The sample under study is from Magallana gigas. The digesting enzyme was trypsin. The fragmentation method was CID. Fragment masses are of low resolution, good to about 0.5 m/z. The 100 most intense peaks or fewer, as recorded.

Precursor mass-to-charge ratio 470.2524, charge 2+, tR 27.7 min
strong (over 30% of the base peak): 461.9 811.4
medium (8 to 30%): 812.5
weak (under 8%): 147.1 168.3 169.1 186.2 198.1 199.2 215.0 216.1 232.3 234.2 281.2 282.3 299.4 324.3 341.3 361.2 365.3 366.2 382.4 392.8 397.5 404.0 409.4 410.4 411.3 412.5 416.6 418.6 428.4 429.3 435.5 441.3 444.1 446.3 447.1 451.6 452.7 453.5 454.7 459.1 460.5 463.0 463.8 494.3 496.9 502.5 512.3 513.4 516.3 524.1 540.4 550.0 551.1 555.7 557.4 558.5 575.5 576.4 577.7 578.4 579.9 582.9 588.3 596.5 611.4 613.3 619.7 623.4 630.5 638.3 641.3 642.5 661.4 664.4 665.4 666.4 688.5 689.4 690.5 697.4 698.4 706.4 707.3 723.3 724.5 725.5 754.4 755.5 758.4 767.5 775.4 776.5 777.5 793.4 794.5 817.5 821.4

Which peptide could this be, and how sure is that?
KGIEFMSK (very strong, 99%)

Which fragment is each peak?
{"234.2": "y2", "512.3": "y4", "513.4": "y4 M+1", "641.3": "y5", "642.5": "y5 M+1", "706.4": "b6", "707.3": "b6 M+1", "754.4": "y6", "755.5": "y6 M+1", "811.4": "y7", "812.5": "y7 M+1"}

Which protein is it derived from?
Malate dehydrogenase, mitochondrial (A0A8W8K8K1), residues 333 to 340 (shared; other genes: 10).

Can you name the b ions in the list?
b6.

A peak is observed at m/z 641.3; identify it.
The ion y5 gives the peak at m/z 641.3; it corresponds to the last 5 residues (EFMSK), charge 1+.

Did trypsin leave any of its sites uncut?
Yes, 1: after K1.